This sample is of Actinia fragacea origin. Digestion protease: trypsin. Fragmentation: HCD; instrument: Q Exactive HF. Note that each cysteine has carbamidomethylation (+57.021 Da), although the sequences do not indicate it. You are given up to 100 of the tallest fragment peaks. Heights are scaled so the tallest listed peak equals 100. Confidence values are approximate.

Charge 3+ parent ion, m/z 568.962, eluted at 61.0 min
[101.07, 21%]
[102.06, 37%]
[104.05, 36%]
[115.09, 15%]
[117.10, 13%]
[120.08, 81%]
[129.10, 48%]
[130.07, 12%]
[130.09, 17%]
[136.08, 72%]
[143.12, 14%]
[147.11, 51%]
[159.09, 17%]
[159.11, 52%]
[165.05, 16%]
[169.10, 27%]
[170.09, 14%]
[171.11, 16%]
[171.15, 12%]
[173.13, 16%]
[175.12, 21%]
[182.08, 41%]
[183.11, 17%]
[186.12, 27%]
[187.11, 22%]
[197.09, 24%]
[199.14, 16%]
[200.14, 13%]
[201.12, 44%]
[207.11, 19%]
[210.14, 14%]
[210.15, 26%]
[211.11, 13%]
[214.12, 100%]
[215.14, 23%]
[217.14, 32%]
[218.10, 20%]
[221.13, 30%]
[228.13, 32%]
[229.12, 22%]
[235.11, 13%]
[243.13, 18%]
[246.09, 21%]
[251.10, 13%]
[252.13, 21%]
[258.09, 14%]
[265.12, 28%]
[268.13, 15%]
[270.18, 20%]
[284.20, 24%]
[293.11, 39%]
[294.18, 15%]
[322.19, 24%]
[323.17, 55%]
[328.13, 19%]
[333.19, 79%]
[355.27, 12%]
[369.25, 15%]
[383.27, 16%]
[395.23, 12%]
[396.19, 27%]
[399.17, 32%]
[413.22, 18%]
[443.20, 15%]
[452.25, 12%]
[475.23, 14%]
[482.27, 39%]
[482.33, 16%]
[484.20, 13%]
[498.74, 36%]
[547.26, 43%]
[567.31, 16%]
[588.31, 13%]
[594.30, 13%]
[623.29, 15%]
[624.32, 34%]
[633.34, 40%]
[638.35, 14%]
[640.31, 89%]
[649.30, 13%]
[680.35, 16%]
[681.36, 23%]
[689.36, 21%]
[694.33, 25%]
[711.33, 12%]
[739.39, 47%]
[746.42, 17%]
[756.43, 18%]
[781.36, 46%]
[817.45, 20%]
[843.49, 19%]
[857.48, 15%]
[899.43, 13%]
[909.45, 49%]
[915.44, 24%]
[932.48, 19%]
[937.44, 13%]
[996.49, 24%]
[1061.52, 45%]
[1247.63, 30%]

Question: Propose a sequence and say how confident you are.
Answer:
- VNMLSVEDALGKDWK - 99%

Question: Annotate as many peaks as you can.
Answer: y1 (147.11) | y2 (333.19) | y5 (633.34) | y6 (746.42) | y7 (817.45) | y8 (932.48) | y9 (1061.52) | y11 (1247.63) | y11(2+) (624.32) | b2 (214.12) | y1-H2O (129.10) | y1-NH3 (130.09) | b2-NH3 (197.09) | b3-NH3 (328.13) | a2 (186.12) | imm. E (102.06) | imm. M (104.05) | imm. W (159.09)

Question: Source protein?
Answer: Uncharacterized protein LOC116290055 (LOC116290055, A0A6P8HJX8, Actinia tenebrosa), residues 200 to 214.